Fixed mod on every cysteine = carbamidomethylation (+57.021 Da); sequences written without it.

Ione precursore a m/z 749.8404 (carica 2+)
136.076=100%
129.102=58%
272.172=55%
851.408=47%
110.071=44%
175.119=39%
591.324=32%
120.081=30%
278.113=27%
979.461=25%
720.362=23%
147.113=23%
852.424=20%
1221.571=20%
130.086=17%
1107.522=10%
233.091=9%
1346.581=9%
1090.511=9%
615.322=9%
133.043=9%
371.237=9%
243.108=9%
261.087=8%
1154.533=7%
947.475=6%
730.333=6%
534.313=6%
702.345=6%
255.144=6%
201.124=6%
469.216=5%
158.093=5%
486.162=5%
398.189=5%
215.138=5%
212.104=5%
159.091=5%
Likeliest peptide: YNNQQMEGYVPR
Match probability: 0.99
Intensity explained: 61%
Backbone bonds with an ion: 10 of 11
Source protein: Tyrosine-protein kinase (DPMN_083913, A0A9D3Y9P6)
Taxon: Dreissena polymorpha
Precursor neutral mass: 1497.666 Da
Assigned peaks: 136.076 Y immonium, 158.093 y1-NH3, 175.119 y1, 243.108 internal NQ, 255.144 y2-NH3, 261.087 b2-NH3, 272.172 y2, 278.113 b2, 371.237 y3, 534.313 y4, 591.324 y5, 702.345 y6-H2O, 720.362 y6, 851.408 y7, 979.461 y8, 1090.511 y9-NH3, 1107.522 y9, 1221.571 y10

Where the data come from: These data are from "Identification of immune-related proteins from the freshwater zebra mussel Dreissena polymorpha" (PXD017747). The sample is from Dreissena polymorpha. Proteins were subjected to digestion with trypsin. Measured on Q Exactive HF.